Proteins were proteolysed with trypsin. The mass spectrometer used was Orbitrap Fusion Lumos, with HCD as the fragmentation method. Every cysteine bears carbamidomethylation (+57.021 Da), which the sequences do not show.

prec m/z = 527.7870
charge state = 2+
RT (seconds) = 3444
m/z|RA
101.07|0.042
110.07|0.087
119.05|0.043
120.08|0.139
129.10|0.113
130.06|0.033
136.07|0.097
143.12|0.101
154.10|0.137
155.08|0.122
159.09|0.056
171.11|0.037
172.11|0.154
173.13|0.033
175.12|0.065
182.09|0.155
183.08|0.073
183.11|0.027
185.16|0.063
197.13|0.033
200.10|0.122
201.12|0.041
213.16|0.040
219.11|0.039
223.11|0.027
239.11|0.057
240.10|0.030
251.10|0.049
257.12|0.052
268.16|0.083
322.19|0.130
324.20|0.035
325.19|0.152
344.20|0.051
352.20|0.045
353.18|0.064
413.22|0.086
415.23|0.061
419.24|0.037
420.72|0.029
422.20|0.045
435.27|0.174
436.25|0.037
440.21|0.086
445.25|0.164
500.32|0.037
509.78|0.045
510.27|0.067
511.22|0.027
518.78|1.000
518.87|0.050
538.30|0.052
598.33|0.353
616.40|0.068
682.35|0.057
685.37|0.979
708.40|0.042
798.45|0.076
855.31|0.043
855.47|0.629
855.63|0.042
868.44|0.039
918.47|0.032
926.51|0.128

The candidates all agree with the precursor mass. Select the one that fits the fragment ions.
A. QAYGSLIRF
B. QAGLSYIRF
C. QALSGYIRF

B. How many b and y ions match? 6 for A, 10 for B and 7 for C.

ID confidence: 99%
Fragment matches:
m/z 101.07: a1+
m/z 120.08: Imm-F
m/z 136.07: Imm-Y
m/z 143.12: int GL-CO
m/z 171.11: int GL
m/z 172.11: a2+
m/z 173.13: int LS-CO
m/z 182.09: b2-H2O+
m/z 183.08: b2-NH3+
m/z 183.11: int LS-H2O
m/z 200.10: b2+
m/z 201.12: int LS
m/z 223.11: int SY-CO
m/z 239.11: b3-H2O+
m/z 240.10: b3-NH3+
m/z 251.10: int SY
m/z 257.12: b3+
m/z 322.19: y2+
m/z 352.20: b4-H2O+
m/z 353.18: b4-NH3+
m/z 419.24: y7-H2O++
m/z 435.27: y3+
m/z 440.21: b5-NH3+
m/z 445.25: b8++
m/z 518.78: parent-H2O++
m/z 598.33: y4+
m/z 685.37: y5+
m/z 798.45: y6+
m/z 855.47: y7+
m/z 926.51: y8+